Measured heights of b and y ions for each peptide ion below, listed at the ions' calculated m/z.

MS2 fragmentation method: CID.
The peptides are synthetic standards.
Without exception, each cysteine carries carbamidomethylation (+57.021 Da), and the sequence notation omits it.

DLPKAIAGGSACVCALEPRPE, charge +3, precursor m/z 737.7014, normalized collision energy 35
```
(245.113 3.0) y2
(486.234 2.0) y8^2+
(498.267 70.0) y4
(525.303 1.0) b5
(535.769 1.0) y9^2+
(571.287 2.0) b12^2+
(615.784 3.0) y10^2+
(620.821 3.0) b13^2+
(627.310 26.0) y5
(638.387 2.0) b6
(651.302 2.0) y11^2+
(694.818 2.0) y12^2+
(700.837 4.0) b14^2+
(709.424 6.0) b7
(723.329 2.0) y13^2+
(787.359 1.0) y15^2+
(792.897 38.0) b16^2+
(811.431 5.0) y7
(823.467 2.0) b9
(843.901 5.0) y16^2+
(857.419 100.0) b17^2+
(905.945 2.0) b18^2+
(910.499 3.0) b10
(943.467 1.0) y18^2+
(971.461 7.0) y8
(981.536 2.0) b11
(983.995 20.0) b19^2+
(991.993 1.0) y19^2+
(1032.522 3.0) b20^2+
(1070.530 1.0) y9
(1141.567 1.0) b12
(1240.635 2.0) b13
```

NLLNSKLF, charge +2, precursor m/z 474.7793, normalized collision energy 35
```
(166.086 19.0) y1
(228.134 41.0) b2
(279.170 14.0) y2
(335.698 2.0) b6^2+
(341.218 41.0) b3
(361.216 6.0) y6^2+
(392.240 5.0) b7^2+
(407.265 3.0) y3
(417.758 21.0) y7^2+
(455.261 7.0) b4
(494.297 10.0) y4
(542.293 2.0) b5
(608.340 62.0) y5
(670.388 9.0) b6
(721.424 100.0) y6
(783.472 41.0) b7
(834.508 2.0) y7
```

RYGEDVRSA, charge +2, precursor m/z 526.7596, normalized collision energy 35
```
(432.257 100.0) y4
(438.720 8.0) b7^2+
(448.709 1.0) y8^2+
(482.236 4.0) b8^2+
(506.236 3.0) b4
(547.283 2.0) y5
(621.263 94.0) b5
(720.331 2.0) b6
(733.348 1.0) y7
(896.411 3.0) y8
```

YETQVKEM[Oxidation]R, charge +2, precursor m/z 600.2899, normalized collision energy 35
```
(175.119 4.9) y1
(293.113 17.1) b2
(322.154 29.3) y2
(394.161 9.8) b3
(439.716 2.4) b7^2+
(451.197 14.6) y3
(454.237 100.0) y7^2+
(518.758 17.1) y8^2+
(522.219 21.9) b4
(579.292 41.5) y4
(621.288 9.8) b5
(678.360 17.1) y5
(806.419 14.6) y6
(878.425 19.5) b7
(907.467 19.5) y7
```

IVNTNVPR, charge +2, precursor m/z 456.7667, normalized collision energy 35
```
(175.119 2.0) y1
(213.160 32.0) b2
(243.145 2.0) y4^2+
(272.172 32.0) y2
(327.203 10.0) b3
(350.690 8.0) y6^2+
(371.240 17.0) y3
(400.225 9.0) y7^2+
(428.250 17.0) b4
(485.283 10.0) y4
(542.293 10.0) b5
(586.331 14.0) y5
(641.362 17.0) b6
(700.374 100.0) y6
(738.414 2.0) b7
(799.442 3.0) y7
```

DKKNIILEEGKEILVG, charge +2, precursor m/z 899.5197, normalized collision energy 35
```
(599.351 3.0) b5
(699.385 2.0) b12^2+
(712.435 7.0) b6
(713.911 3.0) y13^2+
(715.435 3.0) y7
(755.927 16.0) b13^2+
(777.959 3.0) y14^2+
(812.469 50.0) b14^2+
(825.519 8.0) b7
(842.006 12.0) y15^2+
(844.477 3.0) y8
(862.004 100.0) b15^2+
(954.562 5.0) b8
(973.520 3.0) y9
(1083.604 5.0) b9
(1086.604 5.0) y10
(1140.626 1.0) b10
(1199.688 3.0) y11
(1268.721 2.0) b11
(1426.815 2.0) y13
(1510.848 2.0) b13
```

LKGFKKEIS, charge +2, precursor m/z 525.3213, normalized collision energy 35
```
(242.186 11.0) b2
(348.177 1.0) y3
(404.732 4.0) y7^2+
(416.258 9.0) b7^2+
(446.276 4.0) b4
(468.779 23.0) y8^2+
(472.800 100.0) b8^2+
(476.271 10.0) y4
(574.371 4.0) b5
(604.366 4.0) y5
(702.466 5.0) b6
(751.435 3.0) y6
(808.456 54.0) y7
(831.509 7.0) b7
```

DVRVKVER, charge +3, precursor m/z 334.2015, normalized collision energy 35
```
(175.119 21.1) y1
(202.119 31.6) y3^2+
(215.103 10.5) b2
(266.166 5.3) y4^2+
(299.687 36.9) b5^2+
(304.162 57.9) y2
(315.700 10.5) y5^2+
(349.221 15.8) b6^2+
(371.204 15.8) b3
(393.751 68.4) y6^2+
(403.230 100.0) y3
(413.743 15.8) b7^2+
(443.285 10.5) y7^2+
(470.272 21.1) b4
(598.367 21.1) b5
```